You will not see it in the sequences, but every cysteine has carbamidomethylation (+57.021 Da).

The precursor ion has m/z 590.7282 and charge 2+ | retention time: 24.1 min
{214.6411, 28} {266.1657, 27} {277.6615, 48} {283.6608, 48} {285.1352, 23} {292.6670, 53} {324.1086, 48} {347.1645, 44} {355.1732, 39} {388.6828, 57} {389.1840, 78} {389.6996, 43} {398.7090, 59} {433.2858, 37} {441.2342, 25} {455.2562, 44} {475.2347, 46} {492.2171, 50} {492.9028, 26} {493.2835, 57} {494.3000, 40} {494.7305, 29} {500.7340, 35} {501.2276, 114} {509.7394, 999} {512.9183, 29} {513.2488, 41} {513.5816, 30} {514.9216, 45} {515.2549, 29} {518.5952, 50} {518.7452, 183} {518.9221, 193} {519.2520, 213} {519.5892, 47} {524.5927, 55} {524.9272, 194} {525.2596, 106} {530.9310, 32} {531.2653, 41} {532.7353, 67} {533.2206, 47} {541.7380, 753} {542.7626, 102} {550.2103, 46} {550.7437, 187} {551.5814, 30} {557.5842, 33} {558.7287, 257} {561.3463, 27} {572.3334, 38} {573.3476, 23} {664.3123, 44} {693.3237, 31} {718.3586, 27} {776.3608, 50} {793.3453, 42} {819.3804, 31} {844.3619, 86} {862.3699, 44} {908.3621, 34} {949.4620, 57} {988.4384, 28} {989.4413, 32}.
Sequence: RS(ph)EGFSM(ox)DR
Confidence: likely
Not ruled out: RSEGFS(ph)M(ox)DR, unlikely
These differ only in where the modification sits.
Protein: Hepatoma-derived growth factor-related protein 2 (HDGFL2, Q7Z4V5) | Protein positions: 453-461 | Taxon: Homo sapiens
Fragment assignments (best match): 324.11 [b2] | 355.17 [b3-H3PO4] | 541.74 [prec-H3PO4++] | 558.73 [prec-CH4SO++] | 793.35 [b7-H3PO4] | 908.36 [b8-H3PO4]

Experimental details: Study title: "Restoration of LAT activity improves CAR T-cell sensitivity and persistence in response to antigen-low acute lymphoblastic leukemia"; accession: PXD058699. The sample is from Homo sapiens. Conditions of this sample: strain: Jurkat (CD22BBz CAR clone) co-incubated with NALM6; material: cells; time: 15 min co-incubation; extract: phosphopeptides (TiO2 and Fe-NTA enrichment); fraction: high pH fraction 11. Enzymatic digestion was performed using trypsin. Instrument used: Q Exactive HF-X. Fragmentation used: HCD.